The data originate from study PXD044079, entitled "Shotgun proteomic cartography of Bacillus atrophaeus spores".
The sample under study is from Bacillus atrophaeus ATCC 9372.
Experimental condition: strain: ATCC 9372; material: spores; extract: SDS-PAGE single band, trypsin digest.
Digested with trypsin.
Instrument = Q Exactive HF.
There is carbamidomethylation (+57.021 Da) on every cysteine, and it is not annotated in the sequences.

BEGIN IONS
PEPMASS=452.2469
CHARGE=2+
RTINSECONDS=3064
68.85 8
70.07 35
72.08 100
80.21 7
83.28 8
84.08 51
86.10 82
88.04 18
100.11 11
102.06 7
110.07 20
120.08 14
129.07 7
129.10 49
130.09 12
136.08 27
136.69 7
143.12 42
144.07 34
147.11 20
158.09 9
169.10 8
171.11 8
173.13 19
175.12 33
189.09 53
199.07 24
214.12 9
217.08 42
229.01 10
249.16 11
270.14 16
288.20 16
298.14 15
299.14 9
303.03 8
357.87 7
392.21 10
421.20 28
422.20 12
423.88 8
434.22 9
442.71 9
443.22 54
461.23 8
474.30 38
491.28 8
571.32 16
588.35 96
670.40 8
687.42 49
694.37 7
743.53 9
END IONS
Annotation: 175.12 y(1)+ +R; 288.20 y(2)+ +L; 474.30 y(4)+ +SV; 588.35 y(5)+ +N; 687.42 y(6)+ +V; 217.08 b(2)+ +DT; 158.09 y(1)-NH3+; 571.32 y(5)-NH3+; 199.07 b(2)-H2O+; 298.14 b(3)-H2O+; 88.04 a(1)+; 189.09 a(2)+; 214.12 VN internal; 72.08 imm. V; 86.10 imm. L/I
Plausible peptides:
  DTVNSVLR (0.99)
Elemental formula: C37H66N12O14
Theoretical neutral mass: 902.4821 Da
Precursor mass error: -3.2 ppm
Explained intensity: 49%
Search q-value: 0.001
Source protein: Component of the GerA germination receptor (BATR1942_14445, A0ABN3ZDU7)
Residues whose order the peaks leave open: D1-T2, S5-V6